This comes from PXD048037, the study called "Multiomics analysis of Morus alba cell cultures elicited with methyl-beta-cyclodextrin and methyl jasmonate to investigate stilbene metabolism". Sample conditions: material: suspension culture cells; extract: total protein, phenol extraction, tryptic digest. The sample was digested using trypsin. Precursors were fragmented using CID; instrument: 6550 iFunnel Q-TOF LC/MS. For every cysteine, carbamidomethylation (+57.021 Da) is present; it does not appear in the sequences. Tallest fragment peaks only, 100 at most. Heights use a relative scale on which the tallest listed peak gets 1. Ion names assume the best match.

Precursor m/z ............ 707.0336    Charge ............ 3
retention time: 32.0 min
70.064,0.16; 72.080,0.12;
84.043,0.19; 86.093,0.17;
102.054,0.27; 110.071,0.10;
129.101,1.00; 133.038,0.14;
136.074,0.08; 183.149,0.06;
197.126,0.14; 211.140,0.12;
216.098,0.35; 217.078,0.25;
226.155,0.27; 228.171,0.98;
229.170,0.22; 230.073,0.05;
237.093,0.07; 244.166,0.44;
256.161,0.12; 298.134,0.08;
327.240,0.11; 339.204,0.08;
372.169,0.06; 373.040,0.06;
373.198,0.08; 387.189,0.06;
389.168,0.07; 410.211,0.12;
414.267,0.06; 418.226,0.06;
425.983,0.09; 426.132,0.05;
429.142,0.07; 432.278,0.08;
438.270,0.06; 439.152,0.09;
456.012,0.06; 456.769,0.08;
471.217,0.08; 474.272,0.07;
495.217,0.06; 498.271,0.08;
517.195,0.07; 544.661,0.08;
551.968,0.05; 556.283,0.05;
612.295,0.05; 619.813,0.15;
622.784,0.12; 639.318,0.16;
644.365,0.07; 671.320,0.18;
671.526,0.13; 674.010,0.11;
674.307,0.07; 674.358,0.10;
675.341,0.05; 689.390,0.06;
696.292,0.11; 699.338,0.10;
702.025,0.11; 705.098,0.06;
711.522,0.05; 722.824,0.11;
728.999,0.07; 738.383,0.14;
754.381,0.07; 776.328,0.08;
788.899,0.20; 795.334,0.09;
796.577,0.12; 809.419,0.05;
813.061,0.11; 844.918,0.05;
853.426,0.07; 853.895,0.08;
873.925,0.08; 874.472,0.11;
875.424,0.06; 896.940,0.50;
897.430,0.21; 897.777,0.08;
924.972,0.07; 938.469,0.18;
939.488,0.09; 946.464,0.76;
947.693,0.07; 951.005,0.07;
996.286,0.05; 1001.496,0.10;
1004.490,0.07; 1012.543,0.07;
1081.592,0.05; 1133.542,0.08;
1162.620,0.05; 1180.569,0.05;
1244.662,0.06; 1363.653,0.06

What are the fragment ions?
70.064 [immonium P] | 72.080 [immonium V] | 110.071 [immonium H] | 129.101 [y1-H2O] | 136.074 [immonium Y] | 211.140 [b2-NH3] | 226.155 [y2-H2O] | 228.171 [b2] | 244.166 [y2] | 327.240 [b3] | 339.204 [int PVAA] | 372.169 [int AYH] | 387.189 [int VSEA] | 414.267 [b4] | 674.010 [y18(3+)] | 738.383 [y6] | 788.899 [y14(2+)] | 809.419 [b15(2+)] | 853.426 [y15(2+)] | 875.424 [y7] | 896.940 [y16(2+)] | 938.469 [b17(2+)] | 946.464 [y17(2+)] | 1001.496 [y18-H2O(2+)] | 1081.592 [b11] | 1180.569 [y10] | 1244.662 [b12]

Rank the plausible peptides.
VKVSEAQ[+0.9840]PVAAYHHVEEPK (probable)